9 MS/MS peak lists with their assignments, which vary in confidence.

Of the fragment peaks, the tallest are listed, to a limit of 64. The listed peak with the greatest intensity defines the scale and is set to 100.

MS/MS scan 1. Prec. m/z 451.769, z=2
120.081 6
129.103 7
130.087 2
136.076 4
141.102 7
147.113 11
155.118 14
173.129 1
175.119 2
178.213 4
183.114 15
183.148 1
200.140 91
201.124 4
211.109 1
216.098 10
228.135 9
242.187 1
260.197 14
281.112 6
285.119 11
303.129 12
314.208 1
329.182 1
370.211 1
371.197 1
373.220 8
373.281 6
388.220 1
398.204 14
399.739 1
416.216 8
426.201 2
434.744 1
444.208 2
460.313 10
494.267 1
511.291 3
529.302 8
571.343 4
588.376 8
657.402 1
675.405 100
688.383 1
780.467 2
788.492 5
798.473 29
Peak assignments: 129.103 y1-H2O, 130.087 y1-NH3, 147.113 y1, 173.129 int. IS-CO, 183.114 int. IS-H2O, 200.140 a2, 201.124 int. IS, 211.109 b2-NH3, 216.098 int. SQ, 228.135 b2, 242.187 y2-H2O, 260.197 y2, 285.119 int. SQS-H2O, 303.129 int. SQS, 314.208 int. SLL, 329.182 int. ISQ, 373.281 y3, 416.216 int. ISQS, 426.201 b4-NH3, 460.313 y4, 571.343 y5-NH3, 588.376 y5, 675.405 y6, 788.492 y7
Best match: NISQSLLK
Estimated confidence: 99%
PTMs: none | Formula: C39H71N11O13 | Share of listed intensity explained: 74% | Species: Trichoplusia ni

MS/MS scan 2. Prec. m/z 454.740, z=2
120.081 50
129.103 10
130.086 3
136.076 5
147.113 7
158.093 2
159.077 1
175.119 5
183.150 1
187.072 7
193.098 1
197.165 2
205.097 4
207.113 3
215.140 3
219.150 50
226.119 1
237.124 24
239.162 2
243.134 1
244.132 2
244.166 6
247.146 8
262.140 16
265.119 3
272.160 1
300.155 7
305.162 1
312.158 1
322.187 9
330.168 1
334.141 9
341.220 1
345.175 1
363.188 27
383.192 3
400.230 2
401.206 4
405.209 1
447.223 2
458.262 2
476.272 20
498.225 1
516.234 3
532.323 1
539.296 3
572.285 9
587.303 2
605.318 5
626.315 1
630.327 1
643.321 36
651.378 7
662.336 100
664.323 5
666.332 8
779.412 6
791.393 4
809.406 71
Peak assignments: 120.081 immonium F, 129.103 y1-H2O, 130.086 y1-NH3, 147.113 y1, 159.077 int. GE-CO, 187.072 int. GE, 205.097 int. FG, 215.140 int. LT, 219.150 a2, 243.134 int. EL, 244.132 y2-H2O, 247.146 b2, 262.140 y2, 300.155 int. GEL, 312.158 int. LTD-H2O, 330.168 int. LTD, 334.141 int. FGE, 345.175 y3-H2O, 363.188 y3, 401.206 int. GELT, 405.209 y7++, 447.223 int. FGEL, 458.262 y4-H2O, 476.272 y4, 587.303 y5-H2O, 605.318 y5, 662.336 y6, 791.393 y7-H2O, 809.406 y7
Best match: VFGELTDK
Estimated confidence: 99%
PTMs: none | Formula: C41H65N9O14 | Share of listed intensity explained: 73% | Species: Trichoplusia ni

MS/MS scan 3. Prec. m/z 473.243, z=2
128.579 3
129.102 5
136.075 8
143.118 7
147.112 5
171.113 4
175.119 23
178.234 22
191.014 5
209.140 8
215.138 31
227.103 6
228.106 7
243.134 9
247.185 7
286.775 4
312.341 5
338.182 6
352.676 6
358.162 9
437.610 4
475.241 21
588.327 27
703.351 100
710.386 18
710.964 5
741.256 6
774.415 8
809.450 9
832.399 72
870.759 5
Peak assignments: 136.075 immonium Y, 175.119 y1, 215.138 a2, 243.134 b2, 338.182 y2, 358.162 b3, 475.241 y3, 588.327 y4, 703.351 y5, 832.399 y6
Best match: IEDIHYR
Estimated confidence: 95%
PTMs: none | Formula: C42H64N12O13 | Share of listed intensity explained: 67%

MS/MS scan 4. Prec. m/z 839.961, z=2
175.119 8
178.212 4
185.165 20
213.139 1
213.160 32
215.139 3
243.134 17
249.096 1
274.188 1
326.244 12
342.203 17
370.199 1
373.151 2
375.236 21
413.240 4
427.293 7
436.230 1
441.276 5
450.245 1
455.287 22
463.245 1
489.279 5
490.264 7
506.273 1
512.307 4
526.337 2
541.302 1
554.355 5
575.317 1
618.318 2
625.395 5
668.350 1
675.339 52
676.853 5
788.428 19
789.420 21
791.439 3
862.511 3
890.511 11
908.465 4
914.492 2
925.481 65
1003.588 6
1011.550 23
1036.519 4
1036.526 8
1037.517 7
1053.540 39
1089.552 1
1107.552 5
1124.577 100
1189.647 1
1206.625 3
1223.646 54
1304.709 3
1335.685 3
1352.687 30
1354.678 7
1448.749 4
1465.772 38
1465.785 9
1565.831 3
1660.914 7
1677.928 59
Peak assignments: none made
Best match: unknown

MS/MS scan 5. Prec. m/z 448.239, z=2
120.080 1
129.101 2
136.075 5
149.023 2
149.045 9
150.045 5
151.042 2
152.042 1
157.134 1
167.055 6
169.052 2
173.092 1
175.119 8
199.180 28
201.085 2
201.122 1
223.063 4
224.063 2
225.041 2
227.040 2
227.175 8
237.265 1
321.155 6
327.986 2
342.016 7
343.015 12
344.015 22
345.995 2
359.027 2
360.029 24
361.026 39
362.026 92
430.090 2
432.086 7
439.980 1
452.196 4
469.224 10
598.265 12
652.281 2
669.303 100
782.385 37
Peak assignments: 136.075 immonium Y, 173.092 int. AE-CO, 175.119 y1, 199.180 a2, 201.085 int. AE, 227.175 b2, 321.155 y2-NH3, 452.196 y3-NH3, 469.224 y3, 598.265 y4, 652.281 y5-NH3, 669.303 y5, 782.385 y6
Best match: ILAEMYR
Estimated confidence: 90%
PTMs: none | Formula: C40H66N10O11S | Share of listed intensity explained: 47% | Species: Trichoplusia ni

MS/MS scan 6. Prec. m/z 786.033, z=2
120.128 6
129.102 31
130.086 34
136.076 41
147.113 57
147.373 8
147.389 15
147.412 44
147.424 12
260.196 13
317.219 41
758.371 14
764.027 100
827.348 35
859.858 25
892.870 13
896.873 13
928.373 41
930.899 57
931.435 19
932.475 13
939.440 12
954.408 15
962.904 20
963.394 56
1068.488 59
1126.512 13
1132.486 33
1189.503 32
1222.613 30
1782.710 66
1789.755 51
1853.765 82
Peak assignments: none made
Best match: no peptide assigned

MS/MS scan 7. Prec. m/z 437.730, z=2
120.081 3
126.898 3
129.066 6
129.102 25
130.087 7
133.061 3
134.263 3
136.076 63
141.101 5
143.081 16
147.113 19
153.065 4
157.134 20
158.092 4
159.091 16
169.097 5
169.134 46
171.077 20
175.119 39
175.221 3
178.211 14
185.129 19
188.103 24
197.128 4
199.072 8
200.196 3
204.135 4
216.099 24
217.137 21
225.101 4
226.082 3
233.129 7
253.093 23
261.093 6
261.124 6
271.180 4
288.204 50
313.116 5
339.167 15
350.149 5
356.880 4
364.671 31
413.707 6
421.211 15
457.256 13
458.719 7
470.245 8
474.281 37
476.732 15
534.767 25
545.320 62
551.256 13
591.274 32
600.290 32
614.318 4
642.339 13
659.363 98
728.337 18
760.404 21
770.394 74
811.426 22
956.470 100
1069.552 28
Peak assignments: 158.092 y1-NH3, 159.091 immonium W, 175.119 y1, 188.103 a2, 199.072 b2-NH3, 216.099 b2, 271.180 y2-NH3, 288.204 y2, 313.116 b3-NH3, 457.256 y3-NH3, 474.281 y3, 545.320 y4, 642.339 y5-NH3, 659.363 y5, 760.404 y6
Best match: NTNAWLR
Estimated confidence: 98%
PTMs: none | Formula: C38H59N13O11 | Share of listed intensity explained: 34% | Species: Trichoplusia ni

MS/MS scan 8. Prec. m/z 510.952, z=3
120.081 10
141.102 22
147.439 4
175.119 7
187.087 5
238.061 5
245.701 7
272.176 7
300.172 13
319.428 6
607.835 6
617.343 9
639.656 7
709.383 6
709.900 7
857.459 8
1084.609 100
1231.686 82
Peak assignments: 120.081 immonium F, 175.119 y1, 272.176 a2, 300.172 b2, 607.835 y10-NH3++, 709.383 y11++, 857.459 y7-NH3, 1084.609 y9, 1231.686 y10
Best match: LWFPISEDIVRR
Estimated confidence: 90%
PTMs: none | Formula: C72H111N19O18 | Share of listed intensity explained: 77% | Species: Trichoplusia ni

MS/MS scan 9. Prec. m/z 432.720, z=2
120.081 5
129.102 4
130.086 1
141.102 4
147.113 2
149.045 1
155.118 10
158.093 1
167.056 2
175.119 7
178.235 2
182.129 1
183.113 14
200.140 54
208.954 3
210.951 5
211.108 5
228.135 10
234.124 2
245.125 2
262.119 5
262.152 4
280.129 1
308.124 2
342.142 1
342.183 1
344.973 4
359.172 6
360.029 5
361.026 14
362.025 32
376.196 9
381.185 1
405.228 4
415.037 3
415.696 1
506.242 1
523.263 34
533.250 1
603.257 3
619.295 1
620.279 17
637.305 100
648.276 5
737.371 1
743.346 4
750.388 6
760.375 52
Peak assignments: 120.081 immonium F, 158.093 y1-NH3, 175.119 y1, 200.140 a2, 211.108 b2-NH3, 228.135 b2, 234.124 int. NF-CO, 245.125 y2-NH3, 262.119 int. NF, 262.152 y2, 359.172 y3-NH3, 376.196 y3, 523.263 y4, 619.295 y5-H2O, 620.279 y5-NH3, 637.305 y5, 750.388 y6
Best match: NLNFNSR
Estimated confidence: 98%
PTMs: none | Formula: C36H57N13O12 | Share of listed intensity explained: 59% | Species: Trichoplusia ni

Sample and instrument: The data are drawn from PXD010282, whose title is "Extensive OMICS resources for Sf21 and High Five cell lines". Species listed for the study: Spodoptera frugiperda and Trichoplusia ni. Digestion protease: trypsin. Fragment m/z values are singly charged equivalents where a charge could be assigned, and as recorded otherwise.